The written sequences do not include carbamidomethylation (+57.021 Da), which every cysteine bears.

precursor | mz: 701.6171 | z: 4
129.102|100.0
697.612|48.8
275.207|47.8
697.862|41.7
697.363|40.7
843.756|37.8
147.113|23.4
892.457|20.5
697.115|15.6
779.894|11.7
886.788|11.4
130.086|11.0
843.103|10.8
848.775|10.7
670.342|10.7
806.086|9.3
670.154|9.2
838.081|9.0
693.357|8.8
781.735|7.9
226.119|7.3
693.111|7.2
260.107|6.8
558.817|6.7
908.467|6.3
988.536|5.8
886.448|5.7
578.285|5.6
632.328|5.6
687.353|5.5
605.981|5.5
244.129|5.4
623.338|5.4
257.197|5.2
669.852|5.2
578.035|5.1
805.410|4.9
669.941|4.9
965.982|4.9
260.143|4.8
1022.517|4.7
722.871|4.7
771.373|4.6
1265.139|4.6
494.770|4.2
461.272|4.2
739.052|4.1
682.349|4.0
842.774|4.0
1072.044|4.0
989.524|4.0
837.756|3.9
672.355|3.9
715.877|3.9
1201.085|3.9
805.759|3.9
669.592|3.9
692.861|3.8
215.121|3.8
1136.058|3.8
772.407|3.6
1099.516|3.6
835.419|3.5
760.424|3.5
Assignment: KMQMLKLDKENAIDRAEQAEADKK (0.50); or KMQMLKLDKENALDRAEQAEADKK (0.50)
I/L variants: identical fragment masses.
Measured neutral mass: 2802.439 Da
Explained peaks (top candidate):
129.102|100.0 y1-18
697.612|48.8 parent-17^4+ 13C
275.207|47.8 y2
697.862|41.7 parent-17^4+ 13C2
697.363|40.7 parent-17^4+
843.756|37.8 b22^3+
147.113|23.4 y1
892.457|20.5 y23^3+
697.115|15.6 parent-18^4+
779.894|11.7 y14^2+
886.788|11.4 b23^3+ 13C
130.086|11.0 y1-17
843.103|10.8 unassigned
848.775|10.7 y22^3+
670.342|10.7 unassigned
806.086|9.3 y21^3+
670.154|9.2 unassigned
838.081|9.0 unassigned
693.357|8.8 unassigned
781.735|7.9 b20^3+
226.119|7.3 unassigned
693.111|7.2 unassigned
260.107|6.8 int. MQ
558.817|6.7 b9^2+
908.467|6.3 y16^2+
988.536|5.8 b8
886.448|5.7 b23^3+
578.285|5.6 unassigned
632.328|5.6 b5
687.353|5.5 y12^2+
605.981|5.5 y16^3+
244.129|5.4 int. DK
623.338|5.4 b10^2+
257.197|5.2 y2-18
669.852|5.2 unassigned
578.035|5.1 unassigned
805.410|4.9 b21^3+
669.941|4.9 unassigned
965.982|4.9 y17^2+
260.143|4.8 b2
1022.517|4.7 y18^2+
722.871|4.7 y13^2+
771.373|4.6 y14-17^2+
1265.139|4.6 b22^2+
494.770|4.2 b8^2+
461.272|4.2 y4
739.052|4.1 unassigned
682.349|4.0 unassigned
842.774|4.0 unassigned
1072.044|4.0 b18^2+
989.524|4.0 unassigned
837.756|3.9 unassigned
672.355|3.9 b17^3+
715.877|3.9 b12^2+
1201.085|3.9 unassigned
805.759|3.9 unassigned
669.592|3.9 y23^4+
692.861|3.8 unassigned
215.121|3.8 unassigned
1136.058|3.8 unassigned
772.407|3.6 b13^2+
1099.516|3.6 unassigned
835.419|3.5 y15-18^2+
760.424|3.5 b6

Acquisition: Sample species: Homo sapiens. The sample: run type: fraction series; material: ureter tissue; clinical group: healthy; extract: whole tissue protein extract, OFFGel isoelectric focusing prefractionation, tryptic digest; method: Q Exactive, 120 min reversed-phase gradient, DDA; fraction: OFFGel fraction 2. The proteins had been digested by trypsin. Method used for fragmentation: HCD.